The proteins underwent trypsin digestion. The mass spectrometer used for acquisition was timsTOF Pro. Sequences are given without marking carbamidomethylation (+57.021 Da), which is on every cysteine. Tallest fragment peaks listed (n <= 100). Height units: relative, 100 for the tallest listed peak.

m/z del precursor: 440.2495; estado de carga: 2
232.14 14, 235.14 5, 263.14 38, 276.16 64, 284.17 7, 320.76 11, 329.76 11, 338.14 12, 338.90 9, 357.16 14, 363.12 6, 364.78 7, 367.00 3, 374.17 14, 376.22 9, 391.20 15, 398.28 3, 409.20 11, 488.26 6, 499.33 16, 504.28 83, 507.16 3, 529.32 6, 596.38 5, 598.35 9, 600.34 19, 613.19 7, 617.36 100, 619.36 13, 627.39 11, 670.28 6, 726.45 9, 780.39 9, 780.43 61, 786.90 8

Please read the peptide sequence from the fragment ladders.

Taking the precursor at m/z 440.2495 with its charge of 2+, we get a neutral mass of 878.484 Da.

y series | from C-terminus | start H2O + H+ (19.018):
y2 276.16: +257.14 = tentatively E + K, or R + T, order unknown
y3 391.20: +115.04 = D
y4 504.28: +113.08 = L/I
y5 617.36: +113.08 = L/I
y6 780.43: +163.07 = Y
Intact peptide (MH+) less the final y ion: 99.06 = V

These steps get as far as VYLLD[gap 257.14], leaving the gaps open. Each L may be isoleucine.

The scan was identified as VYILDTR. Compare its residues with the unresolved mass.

257.14 = TR (calculated 257.149)
Its calculated mass is 878.486 Da, and the precursor gives 878.484.

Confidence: firm
What each peak is:
276.16 → y2
391.20 → y3
504.28 → y4
617.36 → y5
780.43 → y6
263.14 → b2
600.34 → y5-NH3
235.14 → a2